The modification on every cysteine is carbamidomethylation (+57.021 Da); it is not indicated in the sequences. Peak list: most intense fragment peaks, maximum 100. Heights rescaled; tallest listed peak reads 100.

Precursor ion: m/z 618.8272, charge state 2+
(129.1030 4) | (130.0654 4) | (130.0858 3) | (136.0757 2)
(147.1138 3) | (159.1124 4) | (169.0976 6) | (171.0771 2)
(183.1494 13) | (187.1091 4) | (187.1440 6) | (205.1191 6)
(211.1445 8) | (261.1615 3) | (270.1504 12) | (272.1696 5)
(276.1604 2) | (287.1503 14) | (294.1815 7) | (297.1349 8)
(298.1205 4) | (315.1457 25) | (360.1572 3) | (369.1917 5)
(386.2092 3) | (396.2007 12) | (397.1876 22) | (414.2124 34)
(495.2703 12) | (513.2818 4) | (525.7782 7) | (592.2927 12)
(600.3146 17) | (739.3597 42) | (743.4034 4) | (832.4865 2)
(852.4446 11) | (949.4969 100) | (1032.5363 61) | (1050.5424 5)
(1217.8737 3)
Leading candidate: VSTPIFSTQEK (99%)
PTMs: none
Elemental formula: C55H89N13O19
Error: +0.1 ppm
Cleavages seen: 6 of 10
Protein: Protein TASOR (TASOR, Q9UK61)
Residues: 1047-1057
Observed mass: 1235.640 Da
Peptide ends: one end was not made by the enzyme
Annotated peaks:
129.10 y(1)-H2O+
130.09 y(1)-NH3+
147.11 y(1)+
159.11 a(2)+
169.10 b(2)-H2O+
183.15 int PI-CO
187.11 b(2)+
211.14 int PI
261.16 int IF
386.21 y(3)-H2O+
525.78 y(9)++
592.29 y(5)+
739.36 y(6)+
852.44 y(7)+
949.50 y(8)+
1032.54 y(9)-H2O+
1050.54 y(9)+

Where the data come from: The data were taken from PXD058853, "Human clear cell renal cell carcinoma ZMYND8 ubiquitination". The sample analysed here came from Homo sapiens. Experimental condition: strain: HEK293T; material: cell lysate immunoprecipitate; genotype: overexpression of tagged ZMYND8, ubiquitin and SPOP. The peptides come from proteins digested with trypsin. What were the spectra measured on? LTQ Orbitrap Elite. Processing: isotope clusters collapsed and converted to charge 1; other peaks left as measured.